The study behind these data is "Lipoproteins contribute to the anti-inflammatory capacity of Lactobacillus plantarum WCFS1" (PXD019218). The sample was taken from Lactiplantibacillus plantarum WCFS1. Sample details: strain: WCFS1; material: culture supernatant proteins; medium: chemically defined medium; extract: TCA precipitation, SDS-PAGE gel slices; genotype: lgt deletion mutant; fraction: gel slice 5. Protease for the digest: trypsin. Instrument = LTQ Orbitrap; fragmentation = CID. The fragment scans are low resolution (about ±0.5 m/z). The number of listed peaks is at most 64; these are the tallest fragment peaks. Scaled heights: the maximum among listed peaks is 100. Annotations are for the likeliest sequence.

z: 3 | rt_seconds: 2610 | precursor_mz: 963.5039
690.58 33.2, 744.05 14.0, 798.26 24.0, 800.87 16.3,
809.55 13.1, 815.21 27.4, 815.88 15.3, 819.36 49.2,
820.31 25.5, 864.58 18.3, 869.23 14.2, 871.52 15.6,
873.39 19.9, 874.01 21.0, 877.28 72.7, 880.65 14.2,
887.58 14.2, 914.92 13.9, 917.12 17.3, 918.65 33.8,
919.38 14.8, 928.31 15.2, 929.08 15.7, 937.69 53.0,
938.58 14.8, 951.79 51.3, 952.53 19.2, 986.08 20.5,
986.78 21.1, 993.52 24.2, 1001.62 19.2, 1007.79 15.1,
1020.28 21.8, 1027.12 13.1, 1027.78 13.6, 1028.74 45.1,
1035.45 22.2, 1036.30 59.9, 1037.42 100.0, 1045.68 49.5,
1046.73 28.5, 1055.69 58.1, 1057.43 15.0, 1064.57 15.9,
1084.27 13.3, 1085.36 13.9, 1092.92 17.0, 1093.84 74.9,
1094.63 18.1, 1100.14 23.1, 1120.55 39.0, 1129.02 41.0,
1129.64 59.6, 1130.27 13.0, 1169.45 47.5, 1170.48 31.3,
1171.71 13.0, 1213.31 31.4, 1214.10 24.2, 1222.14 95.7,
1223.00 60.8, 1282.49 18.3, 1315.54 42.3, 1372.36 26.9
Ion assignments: y6 = 690.58, y7 = 819.36, y7 isotope = 820.31, y23^3+ or b24^3+ = 877.28, b9 = 887.58, y8 = 918.65, y16^2+ = 937.69, b18^2+ = 986.08, y17^2+ = 1001.62, y18^2+ = 1037.42, y9 = 1055.69, y19^2+ = 1093.84, b20^2+ = 1100.14, y20^2+ = 1129.02, y21^2+ = 1222.14, y23^2+ or b24^2+ = 1315.54
Best hit: SGDSVWAIAQKFNTTINHVETTNNIK (prob. 0.90)
Modifications: none
Molecular formula: C126H198N36O42
Error: +15.0 ppm
Intensity explained: 40%
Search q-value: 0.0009
Source protein: Extracellular transglycosylase, with LysM peptidoglycan binding domain (lp_3014, F9USE1)
Protein positions: 36-61
Neutral mass: 2887.490 Da
Residues whose order the peaks leave open: S1-V5, K11-N17, T21-K26